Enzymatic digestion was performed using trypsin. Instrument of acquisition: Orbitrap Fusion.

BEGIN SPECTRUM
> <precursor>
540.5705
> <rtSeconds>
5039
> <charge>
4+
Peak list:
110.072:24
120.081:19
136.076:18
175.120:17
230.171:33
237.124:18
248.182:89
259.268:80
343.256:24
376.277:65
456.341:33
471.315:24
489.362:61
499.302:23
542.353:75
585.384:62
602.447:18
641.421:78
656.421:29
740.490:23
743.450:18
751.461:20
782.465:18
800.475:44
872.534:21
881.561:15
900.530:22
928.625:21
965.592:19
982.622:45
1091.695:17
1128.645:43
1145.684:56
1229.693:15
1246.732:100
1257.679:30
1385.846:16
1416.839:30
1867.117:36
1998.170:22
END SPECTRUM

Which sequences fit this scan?
1. (tmt)-ILEASGLTYTIIRPGGLR: 90%

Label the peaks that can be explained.
175.12	y1
499.30	y5
982.62	y9
1145.68	y10
1246.73	y11
1416.84	y13
343.26	b1
456.34	b2
585.38	b3
656.42	b4
743.45	b5
800.48	b6
751.46	y7-NH3
965.59	y9-NH3
782.47	b6-H2O
136.08	imm Y
230.17	whole tag

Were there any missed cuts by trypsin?
No.

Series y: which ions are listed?
y1, y5, y9, y10, y11 and y13.

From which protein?
Uncharacterized sugar epimerase YhfK (yhfK, O07609), residues 139 to 156.